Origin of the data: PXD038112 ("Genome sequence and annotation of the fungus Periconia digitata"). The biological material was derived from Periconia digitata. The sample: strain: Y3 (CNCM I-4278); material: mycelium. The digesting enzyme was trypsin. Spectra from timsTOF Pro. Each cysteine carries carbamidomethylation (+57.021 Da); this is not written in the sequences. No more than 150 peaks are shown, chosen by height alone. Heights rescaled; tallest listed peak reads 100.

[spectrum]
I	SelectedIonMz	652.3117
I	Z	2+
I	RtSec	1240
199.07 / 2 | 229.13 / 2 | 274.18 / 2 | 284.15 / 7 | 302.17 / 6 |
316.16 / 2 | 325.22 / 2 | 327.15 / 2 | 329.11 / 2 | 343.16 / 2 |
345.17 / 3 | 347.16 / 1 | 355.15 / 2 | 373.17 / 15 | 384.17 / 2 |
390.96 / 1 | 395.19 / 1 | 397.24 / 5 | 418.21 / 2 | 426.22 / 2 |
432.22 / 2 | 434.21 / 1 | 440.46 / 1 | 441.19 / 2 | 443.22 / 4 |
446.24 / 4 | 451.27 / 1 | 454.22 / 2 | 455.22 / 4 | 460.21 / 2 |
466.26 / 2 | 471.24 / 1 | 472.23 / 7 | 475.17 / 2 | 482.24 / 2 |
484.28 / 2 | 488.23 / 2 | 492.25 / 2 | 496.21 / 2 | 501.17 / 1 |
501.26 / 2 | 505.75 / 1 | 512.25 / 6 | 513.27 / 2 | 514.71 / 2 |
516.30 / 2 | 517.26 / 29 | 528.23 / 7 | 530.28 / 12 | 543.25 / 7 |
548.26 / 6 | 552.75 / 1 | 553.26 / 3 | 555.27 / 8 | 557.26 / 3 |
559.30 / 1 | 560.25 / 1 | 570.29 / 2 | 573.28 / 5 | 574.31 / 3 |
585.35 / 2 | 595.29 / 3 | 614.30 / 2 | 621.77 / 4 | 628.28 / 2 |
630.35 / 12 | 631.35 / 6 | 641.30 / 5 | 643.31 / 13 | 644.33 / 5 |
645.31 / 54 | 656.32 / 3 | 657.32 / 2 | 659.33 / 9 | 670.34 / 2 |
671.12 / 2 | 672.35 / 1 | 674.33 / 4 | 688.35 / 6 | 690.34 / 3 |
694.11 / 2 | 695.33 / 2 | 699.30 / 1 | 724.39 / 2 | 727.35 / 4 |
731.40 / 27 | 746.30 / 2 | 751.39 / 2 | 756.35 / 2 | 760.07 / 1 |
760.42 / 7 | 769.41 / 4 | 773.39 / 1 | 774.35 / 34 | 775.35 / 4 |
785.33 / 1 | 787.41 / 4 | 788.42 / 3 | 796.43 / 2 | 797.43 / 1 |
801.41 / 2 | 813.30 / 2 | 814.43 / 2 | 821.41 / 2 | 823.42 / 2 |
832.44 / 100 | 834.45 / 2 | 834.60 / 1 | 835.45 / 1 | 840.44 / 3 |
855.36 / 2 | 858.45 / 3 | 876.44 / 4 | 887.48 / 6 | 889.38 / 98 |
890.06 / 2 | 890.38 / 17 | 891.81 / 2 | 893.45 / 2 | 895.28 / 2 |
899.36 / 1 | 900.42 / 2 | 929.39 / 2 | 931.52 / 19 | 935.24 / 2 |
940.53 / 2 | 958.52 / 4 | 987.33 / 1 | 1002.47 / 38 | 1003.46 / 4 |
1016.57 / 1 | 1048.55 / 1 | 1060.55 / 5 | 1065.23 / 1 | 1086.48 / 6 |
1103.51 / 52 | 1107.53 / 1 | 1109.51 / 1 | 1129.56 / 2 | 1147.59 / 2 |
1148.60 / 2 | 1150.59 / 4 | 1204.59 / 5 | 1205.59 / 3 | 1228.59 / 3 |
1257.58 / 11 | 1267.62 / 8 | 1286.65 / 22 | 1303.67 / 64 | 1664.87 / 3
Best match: SLTLDEPNCVR
Match confidence: 99%
Alternatives: none
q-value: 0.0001
Protein match: 2-oxoglutarate reductase (PDIGIT_LOCUS6385, A0A9W4UEP3)
Residues: 403-413
Fragment ions: 274.18 y2, 434.21 y3, 548.26 y4, 645.31 y5, 774.35 y6, 889.38 y7, 1002.47 y8, 1103.51 y9, 302.17 b3, 530.28 b5, 659.33 b6, 628.28 y5-NH3, 1086.48 y9-NH3, 543.25 y9-H2O²⁺, 397.24 b4-H2O, 641.30 b6-H2O, 643.31 precursor-H2O²⁺, 501.17 int EPNC, 775.35 y6 isotope, 890.38 y7 isotope, 1003.46 y8 isotope